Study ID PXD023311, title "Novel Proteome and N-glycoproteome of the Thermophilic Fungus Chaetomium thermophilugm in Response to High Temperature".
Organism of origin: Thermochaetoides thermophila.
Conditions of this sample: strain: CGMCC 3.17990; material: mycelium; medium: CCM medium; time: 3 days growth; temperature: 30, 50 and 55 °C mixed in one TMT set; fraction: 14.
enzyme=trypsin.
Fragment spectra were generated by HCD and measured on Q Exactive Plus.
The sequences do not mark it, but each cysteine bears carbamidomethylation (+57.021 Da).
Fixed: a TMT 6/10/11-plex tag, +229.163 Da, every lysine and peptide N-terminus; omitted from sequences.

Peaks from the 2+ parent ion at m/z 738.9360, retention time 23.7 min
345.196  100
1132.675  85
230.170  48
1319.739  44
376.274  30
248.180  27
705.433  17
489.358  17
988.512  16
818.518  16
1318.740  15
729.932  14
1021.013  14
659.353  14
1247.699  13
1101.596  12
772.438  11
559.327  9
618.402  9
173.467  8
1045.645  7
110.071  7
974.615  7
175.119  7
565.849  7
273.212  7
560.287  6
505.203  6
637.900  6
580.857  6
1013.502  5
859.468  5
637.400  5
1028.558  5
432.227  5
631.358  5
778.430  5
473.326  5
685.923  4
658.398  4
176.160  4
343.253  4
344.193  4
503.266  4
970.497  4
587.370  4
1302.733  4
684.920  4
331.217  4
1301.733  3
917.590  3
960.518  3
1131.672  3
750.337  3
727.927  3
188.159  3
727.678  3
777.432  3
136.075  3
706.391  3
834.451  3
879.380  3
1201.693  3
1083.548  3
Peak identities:
cleaved tag: 230.170
b1: 345.196
y1: 376.274
b2: 432.227
y2: 489.358
b3: 503.266
b4: 560.287
y3: 618.402
a5: 631.358
b5: 659.353
y4: 705.433
precursor-H2O^2+: 729.932
b6: 772.438
y5: 818.518
b7: 859.468
y6: 917.590
a8: 960.518
b8-H2O: 970.497
y7: 974.615
b8: 988.512
y8: 1045.645
b9: 1101.596
y9: 1132.675
ID: N(+0.98)SAGVLSEIK
Estimated confidence: very high
PTMs: deamidation on N1
Elemental formula: C59[13C]8H115N13[15N]2O21
Monoisotopic mass: 1475.8601 Da
Mass error: -1.8 ppm
Explained intensity: 61%
Cleavages seen: 9 of 9
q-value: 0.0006
Protein: Glucanase (CTHT_0031000, G0S477)
Observed mass: 1475.857 Da
Order not shown by the fragments: none